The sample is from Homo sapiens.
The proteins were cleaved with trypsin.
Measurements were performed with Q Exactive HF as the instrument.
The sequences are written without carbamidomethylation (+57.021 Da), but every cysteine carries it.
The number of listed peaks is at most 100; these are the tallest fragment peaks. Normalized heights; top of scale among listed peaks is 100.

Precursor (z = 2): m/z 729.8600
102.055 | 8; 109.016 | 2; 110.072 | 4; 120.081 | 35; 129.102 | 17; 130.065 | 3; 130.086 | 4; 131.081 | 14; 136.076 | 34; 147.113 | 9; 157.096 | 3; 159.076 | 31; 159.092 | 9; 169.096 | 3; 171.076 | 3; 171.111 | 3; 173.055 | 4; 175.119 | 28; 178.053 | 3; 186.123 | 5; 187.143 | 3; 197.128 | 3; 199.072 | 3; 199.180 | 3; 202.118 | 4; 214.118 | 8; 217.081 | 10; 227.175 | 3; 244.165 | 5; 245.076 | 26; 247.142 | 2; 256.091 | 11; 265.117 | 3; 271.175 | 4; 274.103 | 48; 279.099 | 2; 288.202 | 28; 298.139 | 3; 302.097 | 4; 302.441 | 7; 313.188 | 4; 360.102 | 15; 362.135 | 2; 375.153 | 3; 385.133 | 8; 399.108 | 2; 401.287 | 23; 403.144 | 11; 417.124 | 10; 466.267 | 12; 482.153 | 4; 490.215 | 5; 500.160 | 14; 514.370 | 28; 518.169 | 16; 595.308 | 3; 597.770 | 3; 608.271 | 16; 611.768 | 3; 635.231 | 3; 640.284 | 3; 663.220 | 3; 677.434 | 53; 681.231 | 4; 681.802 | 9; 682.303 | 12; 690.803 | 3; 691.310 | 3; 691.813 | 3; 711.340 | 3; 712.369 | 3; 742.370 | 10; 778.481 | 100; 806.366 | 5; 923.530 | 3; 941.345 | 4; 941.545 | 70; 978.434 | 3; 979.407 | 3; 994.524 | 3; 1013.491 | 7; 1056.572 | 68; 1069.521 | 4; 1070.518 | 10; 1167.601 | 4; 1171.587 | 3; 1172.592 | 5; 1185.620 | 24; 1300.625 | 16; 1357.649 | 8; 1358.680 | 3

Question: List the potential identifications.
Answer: TGDEDYTYLILR
How sure: 0.99

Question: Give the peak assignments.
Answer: 175.119: y1 +R; 288.202: y2 +L; 401.287: y3 +I; 514.370: y4 +L; 677.434: y5 +Y; 778.481: y6 +T; 941.545: y7 +Y; 1056.572: y8 +D; 1185.620: y9 +E; 1300.625: y10 +D; 1357.649: y11 +G; 159.076: b2 +TG; 274.103: b3 +D; 403.144: b4 +E; 518.169: b5 +D; 681.231: b6 +Y; 271.175: y2-NH3; 923.530: y7-H2O; 1167.601: y9-H2O; 256.091: b3-H2O; 385.133: b4-H2O; 500.160: b5-H2O; 663.220: b6-H2O; 131.081: a2; 375.153: a4; 173.055: GD internal; 199.180: LI-CO internal; 217.081: DE-CO internal; 227.175: LI internal; 245.076: DE internal; 265.117: YT internal; 279.099: DY internal; 302.097: GDE internal; 360.102: DED internal; 417.124: GDED internal; 102.055: Imm-E; 136.076: Imm-Y

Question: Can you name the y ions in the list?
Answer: y1, y2, y3, y4, y5, y6, y7, y8, y9, y10 and y11.

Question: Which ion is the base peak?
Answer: Ion y6 is the peak at m/z 778.481: the last 6 residues (TYLILR), charge 1+.

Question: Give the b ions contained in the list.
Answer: b2, b3, b4, b5 and b6.

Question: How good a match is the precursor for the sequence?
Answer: The error is +1.1 ppm, given a calculated m/z of 729.8592.